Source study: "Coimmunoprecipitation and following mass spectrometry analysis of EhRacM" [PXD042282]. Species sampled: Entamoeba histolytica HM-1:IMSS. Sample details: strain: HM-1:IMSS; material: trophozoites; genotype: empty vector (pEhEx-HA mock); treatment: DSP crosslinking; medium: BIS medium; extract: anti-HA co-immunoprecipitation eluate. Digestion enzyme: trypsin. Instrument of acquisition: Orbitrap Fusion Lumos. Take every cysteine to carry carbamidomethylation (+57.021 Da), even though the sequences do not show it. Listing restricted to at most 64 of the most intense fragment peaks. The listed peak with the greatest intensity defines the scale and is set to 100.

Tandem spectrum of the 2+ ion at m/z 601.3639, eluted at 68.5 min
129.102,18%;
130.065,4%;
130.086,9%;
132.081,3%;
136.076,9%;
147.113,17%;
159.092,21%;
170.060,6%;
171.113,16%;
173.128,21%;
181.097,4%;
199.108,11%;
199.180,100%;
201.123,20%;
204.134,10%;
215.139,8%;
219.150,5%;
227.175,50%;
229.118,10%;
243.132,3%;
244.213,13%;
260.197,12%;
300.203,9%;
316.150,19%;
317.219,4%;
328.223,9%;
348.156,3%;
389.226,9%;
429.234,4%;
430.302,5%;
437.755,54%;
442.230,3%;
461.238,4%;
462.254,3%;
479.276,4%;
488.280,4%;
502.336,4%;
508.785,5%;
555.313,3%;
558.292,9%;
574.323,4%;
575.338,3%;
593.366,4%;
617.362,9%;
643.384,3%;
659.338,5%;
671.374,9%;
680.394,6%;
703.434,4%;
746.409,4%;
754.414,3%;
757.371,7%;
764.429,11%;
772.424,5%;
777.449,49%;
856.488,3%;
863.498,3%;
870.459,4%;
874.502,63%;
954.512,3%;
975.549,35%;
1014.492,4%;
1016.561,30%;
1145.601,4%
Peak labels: 147.113: y1 +K | 204.134: y2 +G | 317.219: y3 +L | 430.302: y4 +L | 593.366: y5 +Y | 680.394: y6 +S | 777.449: y7 +P | 389.226: y7^2 | 874.502: y8 +P | 437.755: y8^2 | 975.549: y9 +T | 488.280: y9^2 | 227.175: b2 +LI | 328.223: b3 +T | 772.424: b7 | 129.102: y1-H2O | 130.086: y1-NH3 | 856.488: y8-H2O | 479.276: y9-H2O^2 | 754.414: b7-H2O | 199.180: a2 | 171.113: int LG | 181.097: int TP-H2O | 199.108: int TP | 215.139: int IT | 348.156: int PSY | 461.238: int PSYL | 558.292: int PPSYL | 574.323: int PSYLL | 671.374: int PPSYLL | 136.076: immonium Y
Proposed peptide: LITPPSYLLGK, very strong
Mods: none; Formula: C58H96N12O15; Intensity explained: 67%; Bonds covered: 9 of 10; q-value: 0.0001; Measured neutral mass: 1200.713 Da; Order not fixed by the main ion series: none
Likely interfering peptide: ILSIDLEPTDKISDLK [z=3] - 260.197: y2 | 462.254: y4 | 575.338: y5 | 703.434: y6 | 1016.561: y9 | 1145.601: y10